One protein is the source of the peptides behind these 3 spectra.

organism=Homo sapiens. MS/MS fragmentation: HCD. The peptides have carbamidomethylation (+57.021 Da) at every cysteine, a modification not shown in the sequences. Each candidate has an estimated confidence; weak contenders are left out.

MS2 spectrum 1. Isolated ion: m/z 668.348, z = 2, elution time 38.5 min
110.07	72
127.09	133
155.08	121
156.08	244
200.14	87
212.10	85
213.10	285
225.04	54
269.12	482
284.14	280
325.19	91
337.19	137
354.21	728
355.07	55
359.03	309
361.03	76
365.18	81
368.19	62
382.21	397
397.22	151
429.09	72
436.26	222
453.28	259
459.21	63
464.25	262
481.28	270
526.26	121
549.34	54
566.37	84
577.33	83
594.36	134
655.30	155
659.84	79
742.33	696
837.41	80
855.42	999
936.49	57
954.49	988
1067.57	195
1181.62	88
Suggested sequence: GPNIVLSEELAGH
Estimated probability: 99%
Ion assignments:
- 855.42: y8
- 954.49: y9
- 354.21: a4
- 742.33: y7
- 269.12: b3
- 382.21: b4
- 213.10: y2
- 284.14: y3
- 481.28: b5
- 464.25: b5-NH3
- 453.28: a5
- 156.08: y1
- 1067.57: y10
- 655.30: y6
- 397.22: y4
- 594.36: b6
- 127.09: a2
- 155.08: b2
- 526.26: y5
- 325.19: internal PNI
- 1181.62: y11
- 212.10: internal PN
- 566.37: a6
- 577.33: b6-NH3
- 365.18: b4-NH3
- 837.41: y8-H2O
- 659.84: prec-NH3++
- 110.07: imm(H)
- 459.21: internal LSEE

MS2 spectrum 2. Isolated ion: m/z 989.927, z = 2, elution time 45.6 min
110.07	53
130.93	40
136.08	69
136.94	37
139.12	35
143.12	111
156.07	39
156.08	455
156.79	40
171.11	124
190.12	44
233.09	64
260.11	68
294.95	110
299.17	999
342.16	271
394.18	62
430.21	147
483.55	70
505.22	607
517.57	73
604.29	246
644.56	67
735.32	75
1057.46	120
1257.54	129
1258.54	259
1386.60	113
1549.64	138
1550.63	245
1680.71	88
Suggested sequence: GIQMYESNGYTMVYWH
Estimated probability: 99%
Ion assignments:
- 299.17: b3
- 505.22: y3
- 156.08: y1
- 342.16: y2
- 604.29: y4
- 1550.63: y12 isotope
- 430.21: b4
- 1549.64: y12
- 1257.54: y10
- 171.11: b2
- 1386.60: y11
- 143.12: a2
- 735.32: y5
- 136.08: imm(Y)
- 260.11: internal QM
- 233.09: internal TM
- 394.18: internal MVY
- 110.07: imm(H)

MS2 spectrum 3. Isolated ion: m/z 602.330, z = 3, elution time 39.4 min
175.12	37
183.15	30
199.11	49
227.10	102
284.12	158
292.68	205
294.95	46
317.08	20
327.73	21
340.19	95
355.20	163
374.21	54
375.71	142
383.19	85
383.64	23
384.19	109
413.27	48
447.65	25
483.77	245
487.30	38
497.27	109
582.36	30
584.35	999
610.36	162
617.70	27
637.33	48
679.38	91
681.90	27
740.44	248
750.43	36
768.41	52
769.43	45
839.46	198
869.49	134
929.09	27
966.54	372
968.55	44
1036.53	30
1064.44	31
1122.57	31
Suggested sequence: PSAQLLSAAPEGVPLAQR
Estimated probability: 90%
Ion assignments:
- 584.35: y5
- 966.54: y9
- 740.44: y7
- 483.77: y9++
- 292.68: y5++
- 839.46: b9
- 610.36: b6
- 284.12: internal PEG
- 869.49: y8
- 384.19: b4
- 497.27: b5
- 227.10: internal PE
- 679.38: b7-H2O
- 383.19: internal PEGV
- 374.21: y3
- 768.41: b8
- 199.11: internal PE-CO
- 487.30: y4
- 175.12: y1
- 750.43: b8-H2O
- 1122.57: b12
- 582.36: a6

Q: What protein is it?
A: WD repeat-containing protein 54 (WDR54, Q9H977).

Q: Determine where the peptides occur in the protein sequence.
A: PSAQLLSAAPEGVPLAQR (40-57), GIQMYESNGYTMVYWH (93-108), GPNIVLSEELAGH (151-163).

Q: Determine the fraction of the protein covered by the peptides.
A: 14% of the sequence (47 out of 334 residues).